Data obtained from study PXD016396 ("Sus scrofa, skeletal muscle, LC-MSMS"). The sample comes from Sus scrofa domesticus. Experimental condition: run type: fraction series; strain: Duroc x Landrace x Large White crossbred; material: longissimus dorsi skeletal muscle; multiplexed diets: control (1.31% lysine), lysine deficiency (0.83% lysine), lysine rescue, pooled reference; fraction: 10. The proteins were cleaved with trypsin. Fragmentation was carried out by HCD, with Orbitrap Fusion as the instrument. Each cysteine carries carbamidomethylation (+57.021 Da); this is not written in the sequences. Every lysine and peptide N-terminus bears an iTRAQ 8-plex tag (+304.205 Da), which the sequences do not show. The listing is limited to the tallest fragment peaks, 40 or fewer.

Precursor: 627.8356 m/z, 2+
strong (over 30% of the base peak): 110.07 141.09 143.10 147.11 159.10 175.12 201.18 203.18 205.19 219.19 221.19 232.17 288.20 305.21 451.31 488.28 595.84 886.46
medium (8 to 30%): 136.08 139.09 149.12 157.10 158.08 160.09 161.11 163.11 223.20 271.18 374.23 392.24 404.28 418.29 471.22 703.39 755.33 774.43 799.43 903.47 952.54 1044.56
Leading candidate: SM[+15.9949]LDAEIR
ID confidence: confident
Error: -2.1 ppm
Explained intensity: 32%
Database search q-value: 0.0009
Peptide ends: one end was not made by the enzyme
Residues whose order the peaks leave open: M2-D4, A5-E6
Identified fragments: y1 at 175.12, y2 at 288.20, y4 at 488.28, b1 at 392.24, y2-NH3 at 271.18, y7-CH4SO at 799.43, b4-CH4SO at 703.39, b5-CH4SO at 774.43, b6-CH4SO at 903.47, prec-CH4SO(2+) at 595.84